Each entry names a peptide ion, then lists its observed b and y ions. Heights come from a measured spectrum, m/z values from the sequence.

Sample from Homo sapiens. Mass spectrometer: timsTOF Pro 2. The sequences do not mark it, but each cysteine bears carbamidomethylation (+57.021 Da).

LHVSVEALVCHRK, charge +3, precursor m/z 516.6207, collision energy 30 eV
251.1503	500	b2
300.6554	633	y4++
303.2139	276	y2
406.7316	319	y6++
440.2728	233	y3
442.2502	285	y7++
506.7715	999	y8++
556.3057	252	y9++
599.8217	114	y10++
600.3035	847	y4
623.3240	314	b11++
649.3559	342	y11++
665.3617	771	b6
699.3719	652	y5
701.3746	105	b12++
717.8854	338	y12++
736.3988	219	b7
812.4559	266	y6
849.4828	43	b8
883.4930	471	y7
1012.5356	347	y8
1198.6361	238	y10
1245.6409	243	b11

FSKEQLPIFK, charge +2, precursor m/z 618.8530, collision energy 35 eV
294.1812	559	y2
363.2027	445	b3
407.2653	353	y3
492.2453	394	b4
504.3181	371	y4
617.4021	234	y5
620.3038	999	b5
733.3879	426	b6
745.4607	358	y6
830.4407	325	b7
874.5033	312	y7
943.5247	92	b8
1002.5983	353	y8
1089.6302	261	y9
1090.5931	316	b9

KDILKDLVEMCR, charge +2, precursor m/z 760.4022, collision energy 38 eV
244.1292	224	b2
357.2133	632	b3
466.1901	652	y3
470.2973	948	b4
595.2327	357	y4
598.3923	601	b5
694.3011	999	y5
713.4192	683	b6
807.3851	632	y6
922.4121	938	y7
925.5717	245	b8
1050.5071	826	y8
1163.5912	571	y9
1276.6752	459	y10
1345.6854	591	b11
1391.7021	846	y11

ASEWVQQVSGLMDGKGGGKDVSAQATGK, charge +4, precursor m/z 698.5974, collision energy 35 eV
288.1190	209	b3
474.1983	686	b4
573.2667	599	b5
662.3468	739	y7
680.8626	599	y15++
701.3253	634	b6
738.3761	851	y16++
761.4152	295	y8
803.8963	582	y17++
876.4421	539	y9
888.9491	712	y19++
894.4227	999	b18++
928.4523	478	b8
932.4651	851	y20++
981.9993	947	y21++
1046.0286	504	y22++
1175.6014	96	y13